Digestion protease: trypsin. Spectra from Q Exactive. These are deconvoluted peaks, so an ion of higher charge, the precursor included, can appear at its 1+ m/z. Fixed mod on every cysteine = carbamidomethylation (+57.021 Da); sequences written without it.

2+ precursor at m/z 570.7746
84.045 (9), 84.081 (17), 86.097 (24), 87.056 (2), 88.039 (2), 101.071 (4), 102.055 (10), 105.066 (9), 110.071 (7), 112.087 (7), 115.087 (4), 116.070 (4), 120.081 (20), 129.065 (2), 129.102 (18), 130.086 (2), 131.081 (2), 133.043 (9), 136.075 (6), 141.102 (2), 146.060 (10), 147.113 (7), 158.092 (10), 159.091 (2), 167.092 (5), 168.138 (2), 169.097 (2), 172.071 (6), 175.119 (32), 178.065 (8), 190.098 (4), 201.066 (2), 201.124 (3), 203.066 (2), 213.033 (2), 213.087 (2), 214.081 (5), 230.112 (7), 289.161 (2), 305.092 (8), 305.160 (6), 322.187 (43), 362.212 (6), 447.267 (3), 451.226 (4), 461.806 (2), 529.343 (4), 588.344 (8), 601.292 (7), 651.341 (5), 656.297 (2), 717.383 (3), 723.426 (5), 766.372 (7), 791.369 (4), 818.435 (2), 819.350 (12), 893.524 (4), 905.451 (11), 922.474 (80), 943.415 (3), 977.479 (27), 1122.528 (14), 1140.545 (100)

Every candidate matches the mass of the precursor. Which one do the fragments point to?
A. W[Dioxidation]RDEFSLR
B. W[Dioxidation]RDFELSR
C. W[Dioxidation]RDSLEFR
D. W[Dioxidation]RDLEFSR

C.

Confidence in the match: fairly high, 90%
Annotation: 84.045 [Imm-E-H2O], 86.097 [Imm-L/I], 88.039 [Imm-D], 102.055 [Imm-E], 112.087 [Imm-R-NH3], 120.081 [Imm-F], 158.092 [y1-NH3], 159.091 [Imm-W], 175.119 [y1], 305.160 [y2-NH3], 322.187 [y2], 451.226 [y3], 651.341 [y5], 766.372 [y6], 791.369 [a6], 819.350 [b6], 905.451 [y7-NH3], 922.474 [y7], 1140.545 [parent]